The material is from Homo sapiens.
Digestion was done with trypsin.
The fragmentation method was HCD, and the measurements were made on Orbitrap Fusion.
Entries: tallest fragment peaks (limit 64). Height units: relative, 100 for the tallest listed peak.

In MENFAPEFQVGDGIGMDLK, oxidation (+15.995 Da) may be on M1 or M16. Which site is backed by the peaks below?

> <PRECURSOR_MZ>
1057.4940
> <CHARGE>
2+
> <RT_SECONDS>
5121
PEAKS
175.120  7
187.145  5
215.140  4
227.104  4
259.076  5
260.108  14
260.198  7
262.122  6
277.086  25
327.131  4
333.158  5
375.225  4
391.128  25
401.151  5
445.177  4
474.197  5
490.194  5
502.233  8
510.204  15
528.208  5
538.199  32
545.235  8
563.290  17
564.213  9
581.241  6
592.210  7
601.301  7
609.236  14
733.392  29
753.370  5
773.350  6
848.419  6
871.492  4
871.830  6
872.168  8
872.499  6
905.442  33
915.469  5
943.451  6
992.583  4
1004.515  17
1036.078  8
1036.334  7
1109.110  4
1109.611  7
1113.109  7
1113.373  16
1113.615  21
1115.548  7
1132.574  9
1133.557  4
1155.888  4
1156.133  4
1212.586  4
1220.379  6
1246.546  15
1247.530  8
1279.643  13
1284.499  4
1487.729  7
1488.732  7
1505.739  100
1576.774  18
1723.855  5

The ions b_4 at 538.199, y_9 at 905.442 and y_14 at 1505.739 fit M1 and not M16. The site is M1: M[+15.9949]ENFAPEFQVGDGIGMDLK.

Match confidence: 0.99
Ions assigned: 227.104 [int. PE] | 259.076 [b_2-H2O] | 260.198 [y_2] | 262.122 [int. NF] | 277.086 [b_2] | 327.131 [b_3-CH4SO] | 333.158 [int. NFA] | 375.225 [y_3] | 391.128 [b_3] | 474.197 [b_4-CH4SO] | 502.233 [int. PEFQ] | 510.204 [a_4] | 538.199 [b_4] | 545.235 [b_5-CH4SO] | 563.290 [y_5] | 581.241 [a_5] | 592.210 [b_5-NH3] | 601.301 [int. PEFQV] | 609.236 [b_5] | 733.392 [y_7] | 753.370 [y_14^2] | 848.419 [y_8] | 905.442 [y_9] | 1004.515 [y_10] | 1115.548 [y_11-NH3] | 1132.574 [y_11] | 1279.643 [y_12] | 1487.729 [y_14-H2O] | 1488.732 [y_14-H2O iso1] | 1505.739 [y_14] | 1576.774 [y_15] | 1723.855 [y_16]